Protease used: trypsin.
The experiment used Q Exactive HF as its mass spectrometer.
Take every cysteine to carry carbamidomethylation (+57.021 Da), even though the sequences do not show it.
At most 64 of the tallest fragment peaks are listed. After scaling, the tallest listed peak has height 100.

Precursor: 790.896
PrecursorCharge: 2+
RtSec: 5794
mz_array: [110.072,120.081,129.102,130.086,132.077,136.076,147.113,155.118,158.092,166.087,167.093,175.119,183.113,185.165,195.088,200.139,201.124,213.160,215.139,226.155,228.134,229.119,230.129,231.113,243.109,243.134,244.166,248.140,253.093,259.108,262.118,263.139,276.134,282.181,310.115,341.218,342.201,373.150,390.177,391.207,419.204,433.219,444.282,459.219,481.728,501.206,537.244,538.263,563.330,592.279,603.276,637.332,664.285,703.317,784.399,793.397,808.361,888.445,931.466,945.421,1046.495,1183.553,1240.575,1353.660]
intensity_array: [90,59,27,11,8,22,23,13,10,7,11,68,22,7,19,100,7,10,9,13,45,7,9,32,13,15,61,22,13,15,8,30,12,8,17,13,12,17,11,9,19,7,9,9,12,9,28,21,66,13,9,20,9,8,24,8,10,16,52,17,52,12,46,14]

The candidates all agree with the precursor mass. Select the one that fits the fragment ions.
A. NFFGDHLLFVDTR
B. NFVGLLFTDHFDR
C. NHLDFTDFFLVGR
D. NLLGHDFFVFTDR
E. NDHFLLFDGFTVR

Answer: D

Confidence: secure, 99%
Ions assigned:
110.072,immonium H
120.081,immonium F
158.092,y1-NH3
167.093,int(GH-CO)
175.119,y1
195.088,int(GH)
200.139,a2
228.134,b2
253.093,int(HD)
310.115,int(GHD)
341.218,b3
538.263,y4
592.279,y9^2
637.332,y5
784.399,y6
931.466,y7
1046.495,y8
1183.553,y9
1240.575,y10
1353.660,y11